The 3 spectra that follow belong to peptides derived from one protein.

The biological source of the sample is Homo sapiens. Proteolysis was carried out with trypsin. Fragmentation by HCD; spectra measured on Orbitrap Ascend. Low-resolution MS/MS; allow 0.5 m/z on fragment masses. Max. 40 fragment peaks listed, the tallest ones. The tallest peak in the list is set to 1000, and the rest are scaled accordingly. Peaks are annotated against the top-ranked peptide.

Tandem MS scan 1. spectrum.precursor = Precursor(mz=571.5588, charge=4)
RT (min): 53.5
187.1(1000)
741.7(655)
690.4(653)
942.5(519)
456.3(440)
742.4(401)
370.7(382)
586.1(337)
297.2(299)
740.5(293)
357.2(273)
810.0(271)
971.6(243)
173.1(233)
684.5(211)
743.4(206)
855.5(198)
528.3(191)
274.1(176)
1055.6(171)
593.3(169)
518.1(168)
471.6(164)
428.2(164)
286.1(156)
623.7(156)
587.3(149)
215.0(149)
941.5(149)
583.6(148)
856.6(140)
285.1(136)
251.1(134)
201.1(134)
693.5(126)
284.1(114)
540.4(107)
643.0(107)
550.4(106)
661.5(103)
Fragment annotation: 286.1 -> y2 +TR(+10); 357.2 -> y3 +A; 456.3 -> y4 +V; 593.3 -> y5 +H; 297.2 -> y5 2+; 740.5 -> y6 +F; 370.7 -> y6 2+; 855.5 -> y7 +D; 428.2 -> y7 2+; 942.5 -> y8 +S; 1055.6 -> y9 +I; 643.0 -> y11 2+ +TQ; 693.5 -> y12 2+ +T; 741.7 -> y13 2+ +P; 810.0 -> y14 2+ +K(+8); 540.4 -> y14 3+; 586.1 -> y15 3+ +H; 623.7 -> y16 3+ +L; 690.4 -> y18 3+ +SL; 215.0 -> b2 +DV; 528.3 -> b5 +SLL; 284.1 -> b3-H2O; 187.1 -> a2; 274.1 -> a3; 971.6 -> a9; 684.5 -> y12-H2O 2+ or y18-H2O 3+; 856.6 -> y7 13C
Peptide call: DVSLLHK(+8)PTTQISDFHVATR(+10) - confident

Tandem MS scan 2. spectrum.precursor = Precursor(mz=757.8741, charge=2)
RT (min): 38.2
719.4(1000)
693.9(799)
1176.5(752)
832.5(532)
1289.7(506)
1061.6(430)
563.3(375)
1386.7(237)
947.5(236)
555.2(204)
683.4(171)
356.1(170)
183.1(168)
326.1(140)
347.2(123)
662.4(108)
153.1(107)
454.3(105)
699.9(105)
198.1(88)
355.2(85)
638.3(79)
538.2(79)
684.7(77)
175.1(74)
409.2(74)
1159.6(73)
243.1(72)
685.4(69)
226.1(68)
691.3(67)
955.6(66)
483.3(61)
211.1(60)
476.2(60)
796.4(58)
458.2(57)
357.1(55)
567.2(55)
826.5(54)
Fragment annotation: 175.1 -> y1 +R; 347.2 -> y3 +AT; 476.2 -> y4 +E; 563.3 -> y5 +S; 662.4 -> y6 +V; 719.4 -> y7 +G; 832.5 -> y8 +I; 947.5 -> y9 +D; 1061.6 -> y10 +N; 1176.5 -> y11 +D; 1289.7 -> y12 +L; 1386.7 -> y13 +P; 693.9 -> y13 2+; 226.1 -> b2 +(cam)-AP; 454.3 -> b4 +LD; 683.4 -> b6 +ND; 796.4 -> b7 +I; 458.2 -> y4-H2O; 1159.6 -> y11-NH3; 198.1 -> a2
Peptide call: (cam)-APLDNDIGVSEATR - fairly confident

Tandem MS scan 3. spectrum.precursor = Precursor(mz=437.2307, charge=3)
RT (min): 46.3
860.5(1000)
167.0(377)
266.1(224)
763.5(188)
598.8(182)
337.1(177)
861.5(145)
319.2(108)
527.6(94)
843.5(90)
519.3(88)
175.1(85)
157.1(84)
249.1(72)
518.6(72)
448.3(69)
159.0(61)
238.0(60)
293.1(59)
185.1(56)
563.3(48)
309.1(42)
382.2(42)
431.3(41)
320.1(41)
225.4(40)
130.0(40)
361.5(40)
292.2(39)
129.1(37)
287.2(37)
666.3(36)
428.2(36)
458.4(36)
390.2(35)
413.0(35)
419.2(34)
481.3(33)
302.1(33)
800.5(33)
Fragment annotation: 175.1 -> y1 +R; 448.3 -> y3 +SW; 519.3 -> y4 +A; 666.3 -> y5 +F; 763.5 -> y6 +P; 382.2 -> y6 2+; 860.5 -> y7 +P; 527.6 -> y8 2+ +H(cam); 563.3 -> y9 2+ +A; 598.8 -> y10 2+ +A; 185.1 -> b2 +LA; 843.5 -> y7-NH3; 167.0 -> b2-H2O; 157.1 -> y1-H2O or a2; 159.0 -> imm. W; 861.5 -> y7 13C
Peptide call: LAAH(cam)PPFASWR - fairly confident

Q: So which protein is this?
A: Beta-galactosidase (lacZ, P00722, Escherichia coli).

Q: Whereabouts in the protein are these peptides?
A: LAAHPPFASWR (28-38), DVSLLHKPTTQISDFHVATR (212-231), APLDNDIGVSEATR (788-801).

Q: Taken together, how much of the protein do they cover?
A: They account for 45 of the protein's 1024 residues (4%).